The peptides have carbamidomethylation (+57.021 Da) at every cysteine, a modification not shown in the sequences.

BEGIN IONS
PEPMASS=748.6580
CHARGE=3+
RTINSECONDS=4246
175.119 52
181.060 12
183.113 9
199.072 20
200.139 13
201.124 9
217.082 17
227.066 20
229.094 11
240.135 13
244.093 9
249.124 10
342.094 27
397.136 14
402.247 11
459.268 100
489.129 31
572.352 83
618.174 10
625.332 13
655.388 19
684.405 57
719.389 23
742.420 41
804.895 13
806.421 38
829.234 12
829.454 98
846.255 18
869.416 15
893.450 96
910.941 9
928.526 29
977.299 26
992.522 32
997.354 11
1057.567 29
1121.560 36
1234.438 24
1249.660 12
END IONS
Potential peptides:
* EDDM(ox)ENNMKEVSSM(ox)IGNLR - 99%
Theoretical neutral mass: 2242.9504 Da; Precursor error: +0.8 ppm; Share of listed intensity explained: 83%; Backbone bonds with an ion: 12 of 18; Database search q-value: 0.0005; Precursor neutral mass: 2242.952 Da; Order not shown by the fragments: E1-M4, N6-M8, N17-L18
Ion assignments: 175.119 (y_1), 402.247 (y_3), 459.268 (y_4), 572.352 (y_5), 719.389 (y_6), 806.421 (y_7), 893.450 (y_8), 992.522 (y_9), 1121.560 (y_10), 1249.660 (y_11), 625.332 (y_11^2+), 804.895 (y_14^2+), 869.416 (y_15^2+), 655.388 (y_6-CH4SO), 742.420 (y_7-CH4SO), 829.454 (y_8-CH4SO), 928.526 (y_9-CH4SO), 1057.567 (y_10-CH4SO), 227.066 (b_2-H2O), 342.094 (b_3-H2O), 489.129 (b_4-H2O), 618.174 (b_5-H2O), 846.255 (b_7-H2O), 977.299 (b_8-H2O), 1234.438 (b_10-H2O), 217.082 (a_2), 229.094 (internal NN), 244.093 (internal EN)

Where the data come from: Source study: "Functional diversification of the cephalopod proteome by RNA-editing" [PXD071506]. Organisms in this study: Homo sapiens and Doryteuthis pealeii. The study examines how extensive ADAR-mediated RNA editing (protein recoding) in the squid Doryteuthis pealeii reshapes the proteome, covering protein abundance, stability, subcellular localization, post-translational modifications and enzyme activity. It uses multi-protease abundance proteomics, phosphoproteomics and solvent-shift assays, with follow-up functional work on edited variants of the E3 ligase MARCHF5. The digest was prepared with trypsin. Fragmentation was carried out by HCD, with Orbitrap Exploris 480 as the instrument.